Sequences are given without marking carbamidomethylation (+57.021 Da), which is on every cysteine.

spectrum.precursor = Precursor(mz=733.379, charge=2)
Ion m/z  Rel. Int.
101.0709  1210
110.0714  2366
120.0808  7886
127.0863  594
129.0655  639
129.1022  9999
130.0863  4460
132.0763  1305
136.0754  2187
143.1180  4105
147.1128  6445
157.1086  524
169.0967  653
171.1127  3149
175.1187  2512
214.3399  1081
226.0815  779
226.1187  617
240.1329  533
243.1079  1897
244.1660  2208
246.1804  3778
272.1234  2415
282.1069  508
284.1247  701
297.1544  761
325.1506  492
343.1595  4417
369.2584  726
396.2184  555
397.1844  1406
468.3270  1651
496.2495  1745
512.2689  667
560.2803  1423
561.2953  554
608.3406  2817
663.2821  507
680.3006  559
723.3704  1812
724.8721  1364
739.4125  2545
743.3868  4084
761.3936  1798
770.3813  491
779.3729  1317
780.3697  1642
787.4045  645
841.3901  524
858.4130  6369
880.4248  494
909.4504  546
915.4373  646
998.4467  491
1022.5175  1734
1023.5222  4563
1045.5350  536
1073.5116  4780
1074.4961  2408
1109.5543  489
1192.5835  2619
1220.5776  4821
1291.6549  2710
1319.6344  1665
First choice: RVIVCDN(+0.98)GTGFVK (0.99)
Mods: deamidation on N7; Elemental formula: C63H104N18O20S; Theoretical neutral mass: 1464.7395 Da; Share of listed intensity explained: 52%; Bonds covered: 8 of 12; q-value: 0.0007; Organism: Dreissena polymorpha
Fragment assignments: Imm-F 120.0808 | y1-H2O 129.1022 | y1-NH3 130.0863 | y1 147.1128 | y2 246.1804 | b3 369.2584 | b4 468.3270 | y6 608.3406 | y7 723.3704 | p-NH3++ 724.8721 | b6 743.3868 | b7-NH3 841.3901 | b7 858.4130 | b8 915.4373 | b10 1073.5116 | y11-H2O 1192.5835 | b11 1220.5776 | y12-H2O 1291.6549 | b12 1319.6344

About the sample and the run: The sample analysed here came from Dreissena polymorpha. Proteolytic enzyme: trypsin. The instrument in this experiment was Q Exactive.